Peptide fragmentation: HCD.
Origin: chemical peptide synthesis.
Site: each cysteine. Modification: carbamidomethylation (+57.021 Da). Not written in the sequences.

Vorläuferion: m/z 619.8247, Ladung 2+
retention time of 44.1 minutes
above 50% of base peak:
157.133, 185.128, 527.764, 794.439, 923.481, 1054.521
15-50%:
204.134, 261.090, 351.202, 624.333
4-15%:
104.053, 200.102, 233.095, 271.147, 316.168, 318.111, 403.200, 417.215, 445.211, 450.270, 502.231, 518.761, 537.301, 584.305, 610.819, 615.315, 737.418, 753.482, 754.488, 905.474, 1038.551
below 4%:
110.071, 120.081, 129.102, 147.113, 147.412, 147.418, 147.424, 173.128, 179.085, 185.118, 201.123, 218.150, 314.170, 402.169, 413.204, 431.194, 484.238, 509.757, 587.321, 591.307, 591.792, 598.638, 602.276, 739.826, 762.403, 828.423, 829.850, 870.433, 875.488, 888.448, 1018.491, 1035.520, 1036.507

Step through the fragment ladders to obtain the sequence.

The precursor appears at m/z 619.8247 with charge 2+; its neutral mass is 1237.635 Da.

Reading from the C-terminal end, the y series starts at water plus a proton (19.018):
y1 147.113: +128.095 = K
y2 204.134: +57.021 = G
y3 351.202: +147.068 = F
y4 450.270: +99.068 = V
y5 537.301: +87.031 = S
y6 624.333: +87.032 = S
y7 737.418: +113.085 = L/I
y8 794.439: +57.021 = G
y9 923.481: +129.042 = E
y10 1054.521: +131.040 = M
Interval from the last y ion to the full peptide (MH+): 184.12 = tentatively A + L/I, order unknown

b series from the N-terminal end, starting value H+ (1.007):
b2 185.128: +184.121 = tentatively A + L/I, order unknown
b3 316.168: +131.040 = M
b4 445.211: +129.043 = E
b5 502.231: +57.020 = G
b6 615.315: +113.084 = L/I
b(n) 888.448: +273.133 = tentatively C(+57.02) + L/I, order unknown
b(n) 1035.520: +147.072 = F
Spacing between the final b ion and MH+ minus water: 185.11 = tentatively G + K, order unknown

So far the sequence reads (184.121 Da)MEGLSSVFGK, with masses in place of the unread parts. Leu and Ile weigh the same, so both are written L.

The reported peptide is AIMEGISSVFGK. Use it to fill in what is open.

AI accounts for the 184.121 gap (calc. 184.121).
The whole peptide comes to 1237.638 Da, against 1237.635 measured.

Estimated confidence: 0.99
Fragment assignments: 1054.521 is y(10); 794.439 is y(8); 157.133 is a(2); 923.481 is y(9); 527.764 is y(10)++; 185.128 is b(2); 624.333 is y(6); 351.202 is y(3); 261.090 is internal ME; 204.134 is y(2); 537.301 is y(5); 316.168 is b(3); 737.418 is y(7); 445.211 is b(4); 104.053 is immonium M; 502.231 is b(5); 233.095 is internal ME-CO; 905.474 is y(9)-H2O; 318.111 is internal MEG; 450.270 is y(4); 518.761 is y(10)-H2O++; 615.315 is b(6); 610.819 is p-H2O++; 417.215 is a(4); 584.305 is y(11)++; 587.321 is a(6); 147.113 is y(1); 173.128 is internal IS-CO; 431.194 is internal IMEG; 201.123 is internal IS; 129.102 is y(1)-H2O; 888.448 is b(9); 1036.507 is y(10)-H2O; 1035.520 is b(10); 120.081 is immonium F; 870.433 is b(9)-H2O